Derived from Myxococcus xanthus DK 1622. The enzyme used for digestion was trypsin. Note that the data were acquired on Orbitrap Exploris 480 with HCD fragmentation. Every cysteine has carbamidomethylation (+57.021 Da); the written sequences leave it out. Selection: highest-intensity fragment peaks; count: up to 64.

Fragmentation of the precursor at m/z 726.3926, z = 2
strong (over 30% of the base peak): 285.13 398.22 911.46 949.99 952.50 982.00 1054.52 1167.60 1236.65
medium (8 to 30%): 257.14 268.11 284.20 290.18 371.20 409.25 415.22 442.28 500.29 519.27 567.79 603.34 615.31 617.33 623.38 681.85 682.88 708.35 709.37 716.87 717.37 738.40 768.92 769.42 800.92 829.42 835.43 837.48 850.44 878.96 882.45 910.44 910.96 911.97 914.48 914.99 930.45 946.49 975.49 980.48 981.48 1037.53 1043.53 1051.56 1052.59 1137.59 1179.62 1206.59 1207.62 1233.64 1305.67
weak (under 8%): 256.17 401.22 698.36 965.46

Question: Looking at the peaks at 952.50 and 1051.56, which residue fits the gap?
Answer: gap=99.06; residue=valine (V); residue mass=99.07

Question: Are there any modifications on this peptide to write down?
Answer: No, nothing to report.

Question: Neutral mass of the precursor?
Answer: Mass (neutral) 1450.771 Da, computed as (m/z − 1.00728) × 2.

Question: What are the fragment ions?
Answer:
409.25 → y3
623.38 → y5
738.40 → y6
837.48 → y7
952.50 → y8
1051.56 → y9
1179.62 → y10
1236.65 → y11
682.88 → y12(2+)
401.22 → b4
500.29 → b5
615.31 → b6
829.42 → b8
930.45 → b9
1043.53 → b10
1206.59 → b11
1305.67 → b12
717.37 → prec-H2O(2+)

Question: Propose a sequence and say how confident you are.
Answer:
1) SKGQVDVDTLYVK (prob. 99%)

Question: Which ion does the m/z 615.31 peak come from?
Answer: The ion b6 gives the peak at m/z 615.31; it corresponds to the first 6 residues (SKGQVD), charge 1+.

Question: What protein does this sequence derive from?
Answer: Large ribosomal subunit protein uL22 (rplV, Q1D770), residues 62 to 74.

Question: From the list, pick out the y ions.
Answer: y3, y5, y6, y7, y8, y9, y10, y11 and y12.